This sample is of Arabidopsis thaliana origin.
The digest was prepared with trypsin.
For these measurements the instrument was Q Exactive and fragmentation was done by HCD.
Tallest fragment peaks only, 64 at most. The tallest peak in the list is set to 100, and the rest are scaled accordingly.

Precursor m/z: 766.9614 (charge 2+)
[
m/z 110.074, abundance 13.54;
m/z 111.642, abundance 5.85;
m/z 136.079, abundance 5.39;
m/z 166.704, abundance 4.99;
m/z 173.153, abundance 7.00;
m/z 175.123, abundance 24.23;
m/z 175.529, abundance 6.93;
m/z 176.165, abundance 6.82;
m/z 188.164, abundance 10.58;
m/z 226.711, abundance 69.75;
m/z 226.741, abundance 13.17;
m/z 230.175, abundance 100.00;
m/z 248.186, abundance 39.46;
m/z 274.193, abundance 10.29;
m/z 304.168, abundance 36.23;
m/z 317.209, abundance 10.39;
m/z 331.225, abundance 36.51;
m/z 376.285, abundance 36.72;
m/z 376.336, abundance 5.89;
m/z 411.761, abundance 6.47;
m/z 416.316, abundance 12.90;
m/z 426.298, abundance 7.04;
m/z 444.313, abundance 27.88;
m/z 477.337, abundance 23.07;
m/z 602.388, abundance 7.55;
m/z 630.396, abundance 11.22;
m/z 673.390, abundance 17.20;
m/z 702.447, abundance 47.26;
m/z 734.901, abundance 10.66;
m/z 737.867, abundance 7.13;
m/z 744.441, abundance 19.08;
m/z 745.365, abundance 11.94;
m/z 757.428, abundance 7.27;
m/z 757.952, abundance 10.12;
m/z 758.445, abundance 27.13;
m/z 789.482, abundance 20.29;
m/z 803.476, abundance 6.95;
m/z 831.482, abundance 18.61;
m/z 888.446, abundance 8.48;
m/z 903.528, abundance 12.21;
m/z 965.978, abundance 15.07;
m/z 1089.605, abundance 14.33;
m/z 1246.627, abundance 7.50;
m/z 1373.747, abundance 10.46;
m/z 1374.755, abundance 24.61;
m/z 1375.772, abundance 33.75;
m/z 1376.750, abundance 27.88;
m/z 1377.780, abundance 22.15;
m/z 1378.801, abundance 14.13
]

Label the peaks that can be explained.
y1 +K[TMT6plex] 376.285; y2 +T 477.337; y4 +PQ 702.447; y5 +S 789.482; y6 +N 903.528; y7 +W 1089.605; b1 +[TMT6plex]-T 331.225; b2 +I 444.313; b3 +W 630.396; b4 +N 744.441; b5 +S 831.482; b2-18 426.298; a2 416.316; a5 803.476; precursor-18(2+) 757.952; precursor-17(2+) 758.445; whole tag 230.175

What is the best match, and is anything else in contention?
[TMT6plex]-TIWNSPQTK[TMT6plex]
ID confidence: secure

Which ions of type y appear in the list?
y1, y2, y4, y5, y6 and y7.

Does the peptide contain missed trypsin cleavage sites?
There are none.